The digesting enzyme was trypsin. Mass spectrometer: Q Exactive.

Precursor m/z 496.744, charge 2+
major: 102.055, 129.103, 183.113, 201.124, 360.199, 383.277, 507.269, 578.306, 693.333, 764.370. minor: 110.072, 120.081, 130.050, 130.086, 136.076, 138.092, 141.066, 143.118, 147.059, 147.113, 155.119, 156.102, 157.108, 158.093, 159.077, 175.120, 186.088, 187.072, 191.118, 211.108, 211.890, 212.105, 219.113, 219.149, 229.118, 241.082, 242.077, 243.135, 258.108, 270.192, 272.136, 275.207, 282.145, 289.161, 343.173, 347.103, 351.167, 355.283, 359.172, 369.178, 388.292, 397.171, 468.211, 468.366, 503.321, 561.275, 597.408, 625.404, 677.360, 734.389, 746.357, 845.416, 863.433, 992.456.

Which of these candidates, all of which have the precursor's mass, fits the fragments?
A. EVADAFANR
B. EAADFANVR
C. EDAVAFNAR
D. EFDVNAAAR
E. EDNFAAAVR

Selected: A, EVADAFANR.

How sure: high, 99%
Fragment assignments: 102.06 -> a1, 120.08 -> Imm-F, 157.11 -> y1-H2O, 158.09 -> y1-NH3, 159.08 -> AD-CO internal, 175.12 -> y1, 186.09 -> AN internal, 187.07 -> AD internal, 191.12 -> AF-CO internal, 201.12 -> a2, 211.11 -> b2-H2O, 219.11 -> AF internal, 229.12 -> b2, 258.11 -> ADA internal, 272.14 -> y2-NH3, 282.15 -> b3-H2O, 289.16 -> y2, 343.17 -> y3-NH3, 360.20 -> y3, 397.17 -> b4-H2O, 468.21 -> b5-H2O, 507.27 -> y4, 561.28 -> y5-NH3, 578.31 -> y5, 693.33 -> y6, 746.36 -> y7-H2O, 764.37 -> y7, 863.43 -> y8